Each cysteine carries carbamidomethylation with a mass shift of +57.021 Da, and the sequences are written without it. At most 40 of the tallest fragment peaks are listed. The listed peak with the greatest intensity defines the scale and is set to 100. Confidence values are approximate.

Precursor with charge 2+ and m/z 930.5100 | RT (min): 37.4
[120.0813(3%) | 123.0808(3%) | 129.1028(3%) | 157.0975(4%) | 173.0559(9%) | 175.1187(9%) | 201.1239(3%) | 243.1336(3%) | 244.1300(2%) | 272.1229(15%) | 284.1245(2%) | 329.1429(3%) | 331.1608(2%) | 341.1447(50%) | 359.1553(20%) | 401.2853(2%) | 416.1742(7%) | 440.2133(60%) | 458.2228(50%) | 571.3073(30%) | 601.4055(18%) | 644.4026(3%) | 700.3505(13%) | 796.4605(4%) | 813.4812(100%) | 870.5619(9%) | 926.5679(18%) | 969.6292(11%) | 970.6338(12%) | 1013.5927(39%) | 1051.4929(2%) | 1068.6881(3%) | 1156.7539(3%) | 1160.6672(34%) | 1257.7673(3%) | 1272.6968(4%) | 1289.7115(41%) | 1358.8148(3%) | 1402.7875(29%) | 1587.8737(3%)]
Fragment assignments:
175.1187 → y1+
401.2853 → y3+
601.4055 → y5+
813.4812 → y7+
926.5679 → y8+
1013.5927 → y9+
1160.6672 → y10+
1289.7115 → y11+
1402.7875 → y12+
157.0975 → b1+
272.1229 → b2+
359.1553 → b3+
458.2228 → b4+
571.3073 → b5+
700.3505 → b6+
796.4605 → y7-NH3+
1272.6968 → y11-NH3+
341.1447 → b3-H2O+
440.2133 → b4-H2O+
129.1028 → a1+
244.1300 → a2+
331.1608 → a3+
201.1239 → internal SI
243.1336 → internal IE
120.0813 → Imm-F
Potential peptides:
- [+43.0058]-LDSVIEFSIPDSLLIR (confidence 0.99)
Molecular formula: C84H138N20O27 | Calculated monoisotopic mass: 1859.0040 Da | Share of listed intensity explained: 88% | Organism: Homo sapiens | Measured neutral mass: 1859.005 Da

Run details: Organism(s): Homo sapiens. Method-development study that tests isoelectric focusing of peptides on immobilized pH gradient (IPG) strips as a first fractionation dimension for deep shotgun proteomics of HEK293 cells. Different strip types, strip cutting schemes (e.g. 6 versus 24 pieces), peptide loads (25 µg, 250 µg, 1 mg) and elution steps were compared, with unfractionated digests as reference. Protease for the digest: trypsin. Peptides were fragmented with HCD.